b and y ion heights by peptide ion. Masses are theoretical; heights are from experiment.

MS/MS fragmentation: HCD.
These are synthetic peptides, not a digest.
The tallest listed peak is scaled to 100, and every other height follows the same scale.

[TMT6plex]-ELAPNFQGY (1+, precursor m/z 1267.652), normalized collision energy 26
Masse 359.2128, Int. 10 b1
Masse 367.1612, Int. 1 y3
Masse 472.2969, Int. 24 b2
Masse 514.2296, Int. 2 y4
Masse 543.3340, Int. 100 b3
Masse 640.3867, Int. 3 b4
Masse 725.3253, Int. 48 y6
Masse 754.4297, Int. 19 b5
Masse 796.3624, Int. 15 y7
Masse 901.4981, Int. 29 b6
Masse 909.4465, Int. 6 y8
Masse 1029.5566, Int. 47 b7
Masse 1086.5781, Int. 19 b8

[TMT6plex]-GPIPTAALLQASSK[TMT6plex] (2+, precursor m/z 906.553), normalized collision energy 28
Masse 287.1917, Int. 27 b1
Masse 376.2757, Int. 22 y1
Masse 384.2444, Int. 6 b2
Masse 463.3078, Int. 16 y2
Masse 497.3285, Int. 100 b3
Masse 550.3398, Int. 23 y3
Masse 621.3769, Int. 21 y4
Masse 658.3928, Int. 8 y11++
Masse 695.4290, Int. 11 b5
Masse 749.4355, Int. 20 y5
Masse 763.4612, Int. 3 y13++
Masse 766.4661, Int. 13 b6
Masse 837.5032, Int. 17 b7
Masse 862.5195, Int. 20 y6
Masse 950.5872, Int. 18 b8
Masse 975.6036, Int. 11 y7
Masse 1046.6407, Int. 10 y8
Masse 1063.6713, Int. 10 b9
Masse 1117.6779, Int. 7 y9
Masse 1191.7299, Int. 8 b10
Masse 1218.7255, Int. 4 y10
Masse 1262.7670, Int. 5 b11
Masse 1315.7783, Int. 36 y11
Masse 1525.9152, Int. 3 y13

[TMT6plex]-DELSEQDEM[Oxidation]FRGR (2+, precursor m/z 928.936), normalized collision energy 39
Masse 175.1190, Int. 28 y1
Masse 232.1404, Int. 39 y2
Masse 345.1971, Int. 85 b1
Masse 388.2415, Int. 8 y3
Masse 406.1976, Int. 2 y6++
Masse 474.2397, Int. 100 b2
Masse 535.3099, Int. 10 y4
Masse 587.3238, Int. 49 b3
Masse 674.3558, Int. 30 b4
Masse 682.3453, Int. 4 y5
Masse 756.8410, Int. 7 y12++
Masse 803.3984, Int. 41 b5
Masse 811.3879, Int. 8 y6
Masse 813.3694, Int. 2 b11++
Masse 841.8801, Int. 5 b12++
Masse 931.4570, Int. 18 b6
Masse 1046.4840, Int. 69 b7
Masse 1175.5265, Int. 15 b8

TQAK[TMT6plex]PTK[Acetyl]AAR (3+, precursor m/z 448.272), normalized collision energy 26
Masse 175.1190, Int. 9 y1
Masse 230.1135, Int. 41 b2
Masse 246.1561, Int. 1 y2
Masse 301.1506, Int. 12 b3
Masse 317.1932, Int. 3 y3
Masse 329.7079, Int. 52 b4++
Masse 343.2032, Int. 30 y6++
Masse 487.2987, Int. 7 y4
Masse 521.8322, Int. 24 y7++
Masse 557.3507, Int. 69 y8++
Masse 588.3464, Int. 8 y5
Masse 621.3800, Int. 2 y9++
Masse 658.4086, Int. 12 b4
Masse 685.3992, Int. 100 y6

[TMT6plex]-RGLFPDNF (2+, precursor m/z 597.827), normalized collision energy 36
Masse 166.0863, Int. 9 y1
Masse 280.1292, Int. 4 y2
Masse 352.2263, Int. 13 b4++
Masse 386.2713, Int. 3 b1
Masse 400.7527, Int. 8 b5++
Masse 443.2928, Int. 2 b2
Masse 458.2661, Int. 100 b6++
Masse 492.2089, Int. 9 y4
Masse 515.2876, Int. 18 b7++
Masse 556.3768, Int. 7 b3
Masse 639.2773, Int. 2 y5
Masse 703.4453, Int. 22 b4
Masse 800.4980, Int. 1 b5
Masse 915.5250, Int. 18 b6
Masse 1029.5679, Int. 6 b7

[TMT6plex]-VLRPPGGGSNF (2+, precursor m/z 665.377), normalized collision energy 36
Masse 166.0863, Int. 20 y1
Masse 280.1292, Int. 6 y2
Masse 329.2386, Int. 38 b1
Masse 442.3227, Int. 18 b2
Masse 525.8165, Int. 12 b9++
Masse 582.8380, Int. 34 b10++
Masse 598.4238, Int. 19 b3
Masse 635.2784, Int. 16 y7
Masse 732.3311, Int. 100 y8
Masse 888.4323, Int. 14 y9
Masse 963.5937, Int. 6 b8
Masse 1001.5163, Int. 56 y10
Masse 1050.6257, Int. 7 b9
Masse 1164.6687, Int. 6 b10

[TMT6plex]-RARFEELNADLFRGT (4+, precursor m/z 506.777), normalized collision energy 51
Masse 120.0655, Int. 6 y1
Masse 205.1414, Int. 5 b3+++
Masse 254.1642, Int. 10 b4+++
Masse 297.1739, Int. 55 y5++
Masse 307.2084, Int. 21 b3++
Masse 333.1881, Int. 28 y3
Masse 340.1926, Int. 38 b6+++
Masse 380.7426, Int. 11 b4++
Masse 386.2713, Int. 9 b1
Masse 415.9016, Int. 5 b8+++
Masse 445.2639, Int. 51 b5++
Masse 457.3084, Int. 5 b2
Masse 480.2565, Int. 100 y4
Masse 509.7852, Int. 72 b6++
Masse 566.3273, Int. 10 b7++
Masse 593.3406, Int. 80 y5
Masse 623.3487, Int. 21 b8++
Masse 708.3675, Int. 25 y6
Masse 716.3807, Int. 7 b10++

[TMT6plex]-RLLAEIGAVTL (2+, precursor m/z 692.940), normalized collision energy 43
Masse 132.1019, Int. 8 y1
Masse 233.1496, Int. 27 y2
Masse 386.2713, Int. 6 b1
Masse 406.7632, Int. 45 b5++
Masse 463.3052, Int. 14 b6++
Masse 491.8160, Int. 100 b7++
Masse 499.3554, Int. 2 b2
Masse 527.3345, Int. 48 b8++
Masse 576.8687, Int. 5 b9++
Masse 612.4395, Int. 2 b3
Masse 627.3926, Int. 1 b10++
Masse 683.4766, Int. 4 b4
Masse 812.5192, Int. 23 b5
Masse 925.6032, Int. 3 b6
Masse 982.6247, Int. 23 b7
Masse 1053.6617, Int. 22 b8
Masse 1152.7302, Int. 2 b9

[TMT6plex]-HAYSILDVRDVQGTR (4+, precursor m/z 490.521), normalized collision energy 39
Masse 175.1190, Int. 56 y1
Masse 184.1182, Int. 15 b1++
Masse 219.6367, Int. 6 b2++
Masse 276.1666, Int. 3 y2
Masse 301.1684, Int. 6 b3++
Masse 333.1881, Int. 7 y3
Masse 344.6844, Int. 6 b4++
Masse 367.2291, Int. 71 b1
Masse 416.2252, Int. 5 y7++
Masse 438.2662, Int. 57 b2
Masse 461.2467, Int. 6 y4
Masse 465.7594, Int. 100 y8++
Masse 523.2729, Int. 13 y9++
Masse 560.3151, Int. 18 y5
Masse 579.8149, Int. 15 y10++
Masse 601.3296, Int. 16 b3
Masse 636.3569, Int. 8 y11++
Masse 675.3420, Int. 15 y6
Masse 679.8730, Int. 16 y12++
Masse 688.3616, Int. 18 b4
Masse 801.4457, Int. 4 b5

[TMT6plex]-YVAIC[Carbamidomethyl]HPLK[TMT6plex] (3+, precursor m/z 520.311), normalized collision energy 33
Masse 293.7099, Int. 41 y3++
Masse 362.2394, Int. 11 y4++
Masse 376.2757, Int. 37 y1
Masse 393.2336, Int. 4 b1
Masse 442.2547, Int. 6 y5++
Masse 487.2600, Int. 13 b6++
Masse 489.3598, Int. 26 y2
Masse 492.3019, Int. 9 b2
Masse 563.3391, Int. 28 b3
Masse 583.8495, Int. 1 y8++
Masse 586.4125, Int. 100 y3
Masse 592.3284, Int. 1 b8++
Masse 676.4232, Int. 29 b4
Masse 723.4715, Int. 3 y4
Masse 836.4538, Int. 33 b5
Masse 883.5021, Int. 2 y5
Masse 973.5127, Int. 4 b6

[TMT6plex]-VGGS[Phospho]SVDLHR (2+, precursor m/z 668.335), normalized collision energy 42
Masse 175.1190, Int. 100 y1
Masse 312.1779, Int. 11 y2
Masse 329.2386, Int. 25 b1
Masse 386.2601, Int. 10 b2
Masse 425.2619, Int. 93 y3
Masse 443.2816, Int. 7 b3
Masse 540.2889, Int. 7 y4
Masse 639.3573, Int. 2 y5
Masse 726.3893, Int. 6 y6
Masse 911.4073, Int. 2 b7

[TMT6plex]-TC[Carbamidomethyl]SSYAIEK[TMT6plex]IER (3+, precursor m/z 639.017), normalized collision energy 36
Masse 175.1190, Int. 100 y1
Masse 331.2179, Int. 11 b1
Masse 387.7554, Int. 33 y4++
Masse 665.3126, Int. 33 b4
Masse 712.9009, Int. 11 y10++
Masse 749.9024, Int. 44 b9++
Masse 792.9163, Int. 44 y11++
Masse 806.4445, Int. 22 b10++
Masse 828.3759, Int. 22 b5
Masse 870.9658, Int. 78 b11++
Masse 899.4130, Int. 44 b6
Masse 903.5461, Int. 11 y5
Masse 1087.6672, Int. 11 y7
Masse 1141.5397, Int. 11 b8

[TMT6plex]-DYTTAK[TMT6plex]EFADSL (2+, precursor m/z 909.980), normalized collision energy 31
Masse 219.1339, Int. 1 y2
Masse 345.1971, Int. 25 b1
Masse 508.2605, Int. 8 b2
Masse 569.8290, Int. 10 b6++
Masse 609.3082, Int. 7 b3
Masse 634.3503, Int. 24 b7++
Masse 707.8846, Int. 22 b8++
Masse 710.3558, Int. 6 b4
Masse 743.4031, Int. 22 b9++
Masse 781.3929, Int. 4 b5
Masse 800.9166, Int. 100 b10++
Masse 844.4326, Int. 15 b11++
Masse 1038.5669, Int. 5 y7
Masse 1109.6040, Int. 4 y8
Masse 1210.6517, Int. 4 y9
Masse 1311.6993, Int. 3 y10
Masse 1474.7627, Int. 5 y11

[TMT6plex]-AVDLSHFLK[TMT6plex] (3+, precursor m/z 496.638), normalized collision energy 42
Masse 301.2073, Int. 19 b1
Masse 376.2757, Int. 54 y1
Masse 387.2472, Int. 6 y4++
Masse 400.2757, Int. 15 b2
Masse 426.7425, Int. 5 b6++
Masse 489.3598, Int. 58 y2
Masse 500.2767, Int. 1 b7++
Masse 515.3027, Int. 100 b3
Masse 628.3867, Int. 30 b4
Masse 636.4282, Int. 39 y3
Masse 715.4188, Int. 38 b5
Masse 773.4871, Int. 2 y4
Masse 852.4777, Int. 1 b6
Masse 860.5192, Int. 1 y5